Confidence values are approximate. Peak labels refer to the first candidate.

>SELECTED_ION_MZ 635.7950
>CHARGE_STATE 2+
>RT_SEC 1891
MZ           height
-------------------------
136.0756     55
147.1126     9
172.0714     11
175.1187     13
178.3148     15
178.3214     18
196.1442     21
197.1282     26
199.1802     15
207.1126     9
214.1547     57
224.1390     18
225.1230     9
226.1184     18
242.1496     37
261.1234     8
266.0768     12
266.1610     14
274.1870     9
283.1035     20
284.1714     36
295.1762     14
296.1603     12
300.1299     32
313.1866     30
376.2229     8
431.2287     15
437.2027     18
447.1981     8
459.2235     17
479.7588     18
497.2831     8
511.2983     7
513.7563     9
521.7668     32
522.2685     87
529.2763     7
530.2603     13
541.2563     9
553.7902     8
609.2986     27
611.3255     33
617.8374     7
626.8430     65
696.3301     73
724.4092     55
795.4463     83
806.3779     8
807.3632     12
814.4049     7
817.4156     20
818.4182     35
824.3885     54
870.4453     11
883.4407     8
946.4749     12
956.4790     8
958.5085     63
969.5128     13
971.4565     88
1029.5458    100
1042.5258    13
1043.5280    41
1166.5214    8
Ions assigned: 172.0714 is b2 | 175.1187 is y1 | 283.1035 is b3-NH3 | 300.1299 is b3 | 447.1981 is b4 | 541.2563 is y9-H2O++ | 609.2986 is y5 | 696.3301 is y6 | 806.3779 is y7-H2O | 807.3632 is y7-NH3 | 824.3885 is y7 | 971.4565 is y8
Assignment: NGQFQSGTFER
Match probability: 0.99
Alternatives: none close
Molecular formula: C54H79N17O19 | Calculated monoisotopic mass: 1269.5738 Da | Precursor error: +1.3 ppm | Matched intensity: 22% | Bond coverage: 6 of 10 | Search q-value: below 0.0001
Probable second peptide in the scan: QLAYAINNVHK (2+), giving 147.1126 is y1 | 242.1496 is b2 | 284.1714 is y2 | 313.1866 is b3 | 497.2831 is y4 | 611.3255 is y5 | 724.4092 is y6 | 795.4463 is y7 | 958.5085 is y8 | 1029.5458 is y9

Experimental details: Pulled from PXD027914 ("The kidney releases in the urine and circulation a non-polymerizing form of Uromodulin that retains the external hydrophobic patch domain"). The sample: organism: Homo sapiens; method: Orbitrap Fusion Lumos, trypsin digest, EThcD. Peptides were generated by digestion with trypsin. How were the ions fragmented? By HCD.